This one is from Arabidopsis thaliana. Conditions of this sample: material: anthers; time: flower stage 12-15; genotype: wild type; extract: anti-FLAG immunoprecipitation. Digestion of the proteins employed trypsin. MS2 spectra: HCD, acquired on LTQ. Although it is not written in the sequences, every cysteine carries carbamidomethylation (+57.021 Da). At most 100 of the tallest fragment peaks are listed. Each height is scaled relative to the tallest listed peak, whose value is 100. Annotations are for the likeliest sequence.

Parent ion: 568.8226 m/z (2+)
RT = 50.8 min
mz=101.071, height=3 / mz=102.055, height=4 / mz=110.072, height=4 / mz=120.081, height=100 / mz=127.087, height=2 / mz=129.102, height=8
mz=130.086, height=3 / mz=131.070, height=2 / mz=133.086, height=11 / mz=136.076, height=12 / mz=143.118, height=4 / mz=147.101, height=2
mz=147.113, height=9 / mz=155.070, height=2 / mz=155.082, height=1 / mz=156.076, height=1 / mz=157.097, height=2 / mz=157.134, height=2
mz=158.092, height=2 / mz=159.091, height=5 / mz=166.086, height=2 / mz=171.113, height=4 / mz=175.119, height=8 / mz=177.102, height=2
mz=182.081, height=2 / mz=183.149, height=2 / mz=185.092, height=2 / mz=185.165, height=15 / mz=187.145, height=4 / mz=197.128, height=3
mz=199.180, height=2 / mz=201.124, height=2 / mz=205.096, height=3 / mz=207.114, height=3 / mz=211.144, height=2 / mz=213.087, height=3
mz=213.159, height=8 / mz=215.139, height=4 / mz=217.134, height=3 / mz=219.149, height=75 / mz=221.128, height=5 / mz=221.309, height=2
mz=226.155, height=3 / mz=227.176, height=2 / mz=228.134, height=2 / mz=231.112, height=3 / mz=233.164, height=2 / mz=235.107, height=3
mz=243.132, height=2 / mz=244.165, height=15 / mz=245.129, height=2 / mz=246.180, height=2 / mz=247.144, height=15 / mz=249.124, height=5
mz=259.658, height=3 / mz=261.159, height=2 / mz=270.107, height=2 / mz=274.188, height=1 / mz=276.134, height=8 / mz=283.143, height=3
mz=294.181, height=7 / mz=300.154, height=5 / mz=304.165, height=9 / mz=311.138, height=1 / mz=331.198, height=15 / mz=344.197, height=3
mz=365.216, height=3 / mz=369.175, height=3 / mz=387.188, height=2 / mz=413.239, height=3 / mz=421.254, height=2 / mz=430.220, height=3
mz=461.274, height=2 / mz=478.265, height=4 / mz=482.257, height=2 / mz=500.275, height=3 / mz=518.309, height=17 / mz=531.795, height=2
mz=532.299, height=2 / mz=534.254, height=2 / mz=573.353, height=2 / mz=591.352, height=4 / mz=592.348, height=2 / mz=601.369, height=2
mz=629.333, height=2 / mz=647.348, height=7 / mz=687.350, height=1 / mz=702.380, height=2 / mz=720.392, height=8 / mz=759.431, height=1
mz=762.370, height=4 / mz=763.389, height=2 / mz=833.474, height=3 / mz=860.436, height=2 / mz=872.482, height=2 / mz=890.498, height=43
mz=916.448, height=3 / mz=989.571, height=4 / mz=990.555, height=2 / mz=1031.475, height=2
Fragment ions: 147.11 is y1 +K | 244.17 is y2 +P | 331.20 is y3 +S | 478.27 is y4 +F | 591.35 is y5 +L | 720.39 is y6 +E | 833.47 is y7 +L | 890.50 is y8 +G | 989.57 is y9 +V | 247.14 is b2 +FV | 304.17 is b3 +G | 129.10 is y1-H2O | 130.09 is y1-NH3 | 226.16 is y2-H2O | 702.38 is y6-H2O | 872.48 is y8-H2O | 219.15 is a2 | 143.12 is GL-CO internal | 157.10 is VG internal | 171.11 is GL internal | 185.09 is SP internal | 207.11 is FS-CO internal | 215.14 is LE-CO internal | 233.16 is LF-CO internal | 235.11 is FS internal | 243.13 is LE internal | 261.16 is LF internal | 300.15 is GLE internal | 413.24 is GLEL internal | 102.06 is immonium E | 120.08 is immonium F
Top candidate: FVGLELFSPK
Confidence in the match: 99%
Modifications: none | Calculated monoisotopic mass: 1135.6277 Da | Error: +2.5 ppm | Bonds covered: 9 of 9 | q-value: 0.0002 | Neutral mass: 1135.631 Da | Order not fixed by the main ion series: none